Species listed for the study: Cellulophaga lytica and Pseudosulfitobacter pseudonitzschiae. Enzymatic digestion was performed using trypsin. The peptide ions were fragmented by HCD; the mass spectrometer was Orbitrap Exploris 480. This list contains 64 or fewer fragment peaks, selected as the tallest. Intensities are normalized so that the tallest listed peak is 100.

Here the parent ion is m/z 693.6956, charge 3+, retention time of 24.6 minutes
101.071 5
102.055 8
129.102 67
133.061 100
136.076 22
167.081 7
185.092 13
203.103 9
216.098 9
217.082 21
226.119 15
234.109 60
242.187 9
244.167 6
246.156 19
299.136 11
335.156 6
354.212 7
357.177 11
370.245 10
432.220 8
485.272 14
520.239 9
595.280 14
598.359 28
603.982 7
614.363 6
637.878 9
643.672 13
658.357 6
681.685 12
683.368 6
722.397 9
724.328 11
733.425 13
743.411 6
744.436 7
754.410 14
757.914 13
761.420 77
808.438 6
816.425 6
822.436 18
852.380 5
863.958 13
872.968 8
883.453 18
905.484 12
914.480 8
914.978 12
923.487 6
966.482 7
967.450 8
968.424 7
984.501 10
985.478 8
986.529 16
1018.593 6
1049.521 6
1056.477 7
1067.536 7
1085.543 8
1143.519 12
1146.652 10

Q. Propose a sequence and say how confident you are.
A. KIQDLYPQKLSEAETTTN
Certainty: 99%

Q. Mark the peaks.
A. imm(Q) 101.07, imm(E) 102.06, y_1 133.06, imm(Y) 136.08, TT-H2O internal 185.09, TT internal 203.10, y_2-H2O 216.10, y_2-NH3 217.08, PQ internal 226.12, y_2 234.11, b_2 242.19, y_3 335.16, PQK internal 354.21, IQD internal 357.18, b_3 370.25, b_4 485.27, QDLY internal 520.24, b_5 598.36, b_10++ 614.36, PQKLSE internal 683.37, b_12++ 722.40, a_6 733.43, b_6-H2O 743.41, b_13++ 757.91, b_6 761.42, b_14++ 822.44, b_15-H2O++ 863.96, b_15++ 872.97, b_16-H2O++ 914.48, b_16-NH3++ 914.98, b_16++ 923.49, b_8 986.53
Another precursor seems to contribute: KLFKYDDLSDQEYADAR, 3+, precursor 693.00. Ions: y_2 246.16, y_4 432.22, y_5 595.28, y_6 724.33, y_7 852.38